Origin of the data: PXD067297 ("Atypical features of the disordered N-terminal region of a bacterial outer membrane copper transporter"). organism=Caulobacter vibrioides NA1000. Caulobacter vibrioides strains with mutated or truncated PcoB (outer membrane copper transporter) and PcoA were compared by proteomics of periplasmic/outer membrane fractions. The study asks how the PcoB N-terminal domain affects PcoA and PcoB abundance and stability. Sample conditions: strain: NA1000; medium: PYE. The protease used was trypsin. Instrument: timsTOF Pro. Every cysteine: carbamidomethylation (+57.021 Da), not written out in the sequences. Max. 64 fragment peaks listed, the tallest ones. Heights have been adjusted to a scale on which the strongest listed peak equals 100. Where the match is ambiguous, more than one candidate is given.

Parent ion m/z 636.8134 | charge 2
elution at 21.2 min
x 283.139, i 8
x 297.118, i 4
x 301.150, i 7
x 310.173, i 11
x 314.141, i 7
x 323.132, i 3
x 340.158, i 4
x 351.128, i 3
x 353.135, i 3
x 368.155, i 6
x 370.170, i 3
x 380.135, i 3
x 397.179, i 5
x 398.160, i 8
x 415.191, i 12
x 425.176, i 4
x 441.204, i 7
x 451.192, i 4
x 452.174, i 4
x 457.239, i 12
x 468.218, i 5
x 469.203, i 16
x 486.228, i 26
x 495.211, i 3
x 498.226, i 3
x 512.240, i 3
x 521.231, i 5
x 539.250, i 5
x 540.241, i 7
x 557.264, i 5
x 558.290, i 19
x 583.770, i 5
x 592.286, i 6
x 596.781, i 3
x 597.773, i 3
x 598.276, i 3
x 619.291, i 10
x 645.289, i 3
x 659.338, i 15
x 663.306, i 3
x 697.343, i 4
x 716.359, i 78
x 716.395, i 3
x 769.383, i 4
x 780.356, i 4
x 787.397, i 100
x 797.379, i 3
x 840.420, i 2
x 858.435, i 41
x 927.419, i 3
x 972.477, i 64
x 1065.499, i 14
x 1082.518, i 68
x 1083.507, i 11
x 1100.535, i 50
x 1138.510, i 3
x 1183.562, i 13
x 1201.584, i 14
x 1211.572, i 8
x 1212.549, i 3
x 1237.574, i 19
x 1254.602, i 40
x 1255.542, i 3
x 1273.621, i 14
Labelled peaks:
b3-H2O 283.139
b3 301.150
y2 310.173
b4-H2O 397.179
b4-NH3 398.160
b4 415.191
y3 457.239
b5-H2O 468.218
b5-NH3 469.203
b5 486.228
b6-H2O 539.250
b6-NH3 540.241
b6 557.264
y4 558.290
y11-H2O 2+ 592.286
y5 659.338
y6 716.359
y7-H2O 769.383
y7 787.397
y8-H2O 840.420
y8 858.435
y9 972.477
y10-H2O 1082.518
y10-NH3 1083.507
y10 1100.535
y11-H2O 1183.562
y11 1201.584
Leading candidate: ATQNAAGTTFYK
Certainty: 0.99
Alternative assignments: none in contention
Mods: none; Matched intensity: 74%; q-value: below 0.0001; Protein match: TonB-dependent outer membrane receptor (CCNA_01155, A0A0H3C8S1); Taxon: Caulobacter vibrioides; Observed mass: 1271.612 Da; Specificity: one end was not made by the enzyme; Residues the ladder does not order: Y11-K12